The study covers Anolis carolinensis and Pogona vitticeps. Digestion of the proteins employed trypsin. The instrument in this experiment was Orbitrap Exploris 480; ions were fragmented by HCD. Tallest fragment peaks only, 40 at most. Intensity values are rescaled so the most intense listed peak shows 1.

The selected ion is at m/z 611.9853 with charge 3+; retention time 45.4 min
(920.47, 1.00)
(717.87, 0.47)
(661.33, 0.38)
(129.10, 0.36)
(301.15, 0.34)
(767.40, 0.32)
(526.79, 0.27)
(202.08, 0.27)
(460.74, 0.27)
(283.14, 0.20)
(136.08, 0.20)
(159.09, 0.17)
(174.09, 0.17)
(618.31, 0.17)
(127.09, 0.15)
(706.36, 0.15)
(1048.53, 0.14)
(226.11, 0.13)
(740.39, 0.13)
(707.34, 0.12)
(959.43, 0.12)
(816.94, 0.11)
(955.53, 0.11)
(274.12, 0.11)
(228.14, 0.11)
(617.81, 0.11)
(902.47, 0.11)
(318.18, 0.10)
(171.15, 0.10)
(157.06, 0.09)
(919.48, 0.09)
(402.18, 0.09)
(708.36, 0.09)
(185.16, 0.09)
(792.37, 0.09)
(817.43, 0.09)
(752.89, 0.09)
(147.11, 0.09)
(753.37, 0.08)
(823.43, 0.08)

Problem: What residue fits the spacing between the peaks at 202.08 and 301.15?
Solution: The residue matching the gap of 99.07 is valine (V), residue mass 99.07.

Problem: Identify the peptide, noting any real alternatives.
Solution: NSVVLSWQPPRHDGGGK (99%)

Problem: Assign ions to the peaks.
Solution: y9 920.47, y13++ 717.87, y12++ 661.33, y1-H2O 129.10, b3 301.15, y14++ 767.40, b2 202.08, y9++ 460.74, b3-H2O 283.14, W immonium 159.09, a2 174.09, y10 1048.53, y15++ 816.94, int SW 274.12, y11++ 617.81, y9-H2O 902.47, y4 318.18, int SWQ 402.18, y7-H2O 708.36, y1 147.11, y8 823.43

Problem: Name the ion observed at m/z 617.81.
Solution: At m/z 617.81: y11++, corresponding to the last 11 residues (WQPPRHDGGGK), charge 2+.

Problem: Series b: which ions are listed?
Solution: b2 and b3.

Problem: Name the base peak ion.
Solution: Ion: y9. m/z: 920.47. Corresponds to the last 9 residues (PPRHDGGGK), charge 1+.

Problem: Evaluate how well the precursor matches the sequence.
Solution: Since the calculated m/z is 611.9833, the error works out to +3.2 ppm.